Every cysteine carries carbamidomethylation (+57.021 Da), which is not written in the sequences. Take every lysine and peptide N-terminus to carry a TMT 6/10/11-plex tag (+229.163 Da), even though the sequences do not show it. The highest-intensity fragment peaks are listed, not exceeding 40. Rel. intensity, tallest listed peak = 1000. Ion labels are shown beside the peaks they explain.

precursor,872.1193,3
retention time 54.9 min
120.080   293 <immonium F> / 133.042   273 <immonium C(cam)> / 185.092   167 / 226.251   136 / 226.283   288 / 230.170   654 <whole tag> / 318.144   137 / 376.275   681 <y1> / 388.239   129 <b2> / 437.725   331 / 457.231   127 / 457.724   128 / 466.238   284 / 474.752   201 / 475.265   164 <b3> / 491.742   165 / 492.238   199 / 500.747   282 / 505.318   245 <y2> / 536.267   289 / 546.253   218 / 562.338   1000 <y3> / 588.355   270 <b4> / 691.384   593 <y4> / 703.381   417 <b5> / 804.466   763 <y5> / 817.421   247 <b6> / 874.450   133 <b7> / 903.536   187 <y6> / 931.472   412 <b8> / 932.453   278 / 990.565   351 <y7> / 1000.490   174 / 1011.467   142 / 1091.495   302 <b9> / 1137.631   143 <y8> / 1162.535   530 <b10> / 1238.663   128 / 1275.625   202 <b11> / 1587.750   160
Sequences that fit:
1. SASLDNGGCALTTFSVLEGEK, 0.99
Modified residues: only the fixed ones | Calculated mass: 2613.3362 Da | Precursor error: -0.0 ppm | Matched intensity: 68% | Protein match: Sterol O-acyltransferase 1 (SOAT1, P35610) | Protein positions: 84-104 | Species: Homo sapiens | Order not shown by the fragments: S1-A2

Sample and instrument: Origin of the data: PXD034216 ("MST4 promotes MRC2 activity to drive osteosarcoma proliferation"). The sample was prepared from Homo sapiens. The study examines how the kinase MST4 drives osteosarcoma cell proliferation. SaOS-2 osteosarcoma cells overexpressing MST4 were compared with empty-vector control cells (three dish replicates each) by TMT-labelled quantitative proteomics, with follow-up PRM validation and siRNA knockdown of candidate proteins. Experimental condition: strain: SaOS-2; material: osteosarcoma cells; tmt mix: MST4 overexpression and empty vector control, three replicates each. The peptides result from digestion with trypsin. Fragmentation was carried out by HCD, with Orbitrap Fusion as the instrument.